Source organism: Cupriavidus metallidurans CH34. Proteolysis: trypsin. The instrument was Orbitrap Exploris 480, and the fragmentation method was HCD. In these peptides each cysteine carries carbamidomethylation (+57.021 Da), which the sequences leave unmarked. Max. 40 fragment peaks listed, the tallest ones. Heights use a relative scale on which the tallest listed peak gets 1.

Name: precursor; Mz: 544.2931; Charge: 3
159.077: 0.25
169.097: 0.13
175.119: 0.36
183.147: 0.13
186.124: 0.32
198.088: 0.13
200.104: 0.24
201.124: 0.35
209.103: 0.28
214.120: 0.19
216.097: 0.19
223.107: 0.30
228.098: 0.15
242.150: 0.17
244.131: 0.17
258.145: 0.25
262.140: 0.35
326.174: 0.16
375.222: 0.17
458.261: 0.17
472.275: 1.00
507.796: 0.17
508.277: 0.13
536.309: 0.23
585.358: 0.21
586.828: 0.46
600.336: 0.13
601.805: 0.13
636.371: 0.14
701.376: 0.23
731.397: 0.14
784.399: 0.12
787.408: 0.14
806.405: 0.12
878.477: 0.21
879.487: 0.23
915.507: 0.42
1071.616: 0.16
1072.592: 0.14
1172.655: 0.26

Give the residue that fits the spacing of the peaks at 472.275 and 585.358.
Between the peaks lies a gap of 113.083, matching leucine or isoleucine (L/I), for which the residue mass is 113.084.

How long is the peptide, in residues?
It contains 16 residues.

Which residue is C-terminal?
Lysine [K].

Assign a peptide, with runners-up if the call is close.
  SGTNVTGVSDKLPLDK 99%

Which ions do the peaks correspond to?
mz,ion
262.140,y2
375.222,y3
472.275,y4
585.358,y5
915.507,y8
458.261,y8^2
507.796,y9^2
1071.616,y10
536.309,y10^2
1172.655,y11
586.828,y11^2
636.371,y12^2
244.131,y2-18
228.098,b3-18
159.077,internal GT
186.124,internal NV-28
198.088,internal TN-18
201.124,internal VT
214.120,internal NV
216.097,internal TN
258.145,internal VTG
326.174,internal PLD

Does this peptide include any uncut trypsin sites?
The sequence shows 1: after K11.

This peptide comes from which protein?
ABC transporter, periplasmic substrate-binding protein (Rmet_1211, Q1LP29), residues 133 to 148.

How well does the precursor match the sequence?
+0.1 ppm, based on a calculated m/z of 544.2931.